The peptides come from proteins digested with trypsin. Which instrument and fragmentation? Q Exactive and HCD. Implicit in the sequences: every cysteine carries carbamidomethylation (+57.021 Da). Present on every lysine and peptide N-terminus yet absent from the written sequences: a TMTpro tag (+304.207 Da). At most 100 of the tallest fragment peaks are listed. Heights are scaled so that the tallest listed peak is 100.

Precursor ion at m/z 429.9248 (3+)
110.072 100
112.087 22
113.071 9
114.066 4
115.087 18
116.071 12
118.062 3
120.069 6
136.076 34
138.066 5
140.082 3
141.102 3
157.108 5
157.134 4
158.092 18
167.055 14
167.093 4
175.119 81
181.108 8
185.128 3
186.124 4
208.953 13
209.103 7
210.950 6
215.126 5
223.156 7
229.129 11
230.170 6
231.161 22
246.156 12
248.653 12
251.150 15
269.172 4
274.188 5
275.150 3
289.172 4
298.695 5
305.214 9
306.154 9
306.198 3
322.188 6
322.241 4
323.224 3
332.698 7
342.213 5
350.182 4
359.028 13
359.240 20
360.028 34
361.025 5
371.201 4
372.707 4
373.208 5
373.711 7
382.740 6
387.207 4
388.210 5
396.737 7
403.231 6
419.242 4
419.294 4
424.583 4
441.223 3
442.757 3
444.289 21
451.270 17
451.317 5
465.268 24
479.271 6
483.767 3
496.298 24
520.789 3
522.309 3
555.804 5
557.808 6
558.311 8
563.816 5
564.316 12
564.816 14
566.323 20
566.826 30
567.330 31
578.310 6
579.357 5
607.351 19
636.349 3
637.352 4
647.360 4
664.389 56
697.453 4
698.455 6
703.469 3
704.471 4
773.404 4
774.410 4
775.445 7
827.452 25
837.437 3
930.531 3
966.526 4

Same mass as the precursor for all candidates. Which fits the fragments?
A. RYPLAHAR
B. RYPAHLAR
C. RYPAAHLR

Answer: B (RYPAHLAR). The b and y ions that match come to 7 for A, 11 for B and 9 for C.

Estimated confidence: confident
Labelled peaks: 110.072 [imm. H], 112.087 [imm. R-17], 136.076 [imm. Y], 157.108 [y1-18], 157.134 [LA-28 internal], 158.092 [y1-17], 175.119 [y1], 181.108 [AH-28 internal], 185.128 [LA internal], 209.103 [AH internal], 223.156 [HL-28 internal], 229.129 [y2-17], 231.161 [b1(2+)], 246.156 [y2], 248.653 [y4(2+)], 251.150 [HL internal], 305.214 [cleaved tag], 306.154 [PAH internal], 322.188 [AHL internal], 332.698 [y6(2+)], 342.213 [y3-17], 359.240 [y3], 396.737 [b4(2+)], 419.242 [PAHL internal], 465.268 [b5(2+)], 479.271 [y4-17], 496.298 [y4], 607.351 [b2-17], 647.360 [y6-17], 664.389 [y6], 775.445 [b4-17], 827.452 [y7]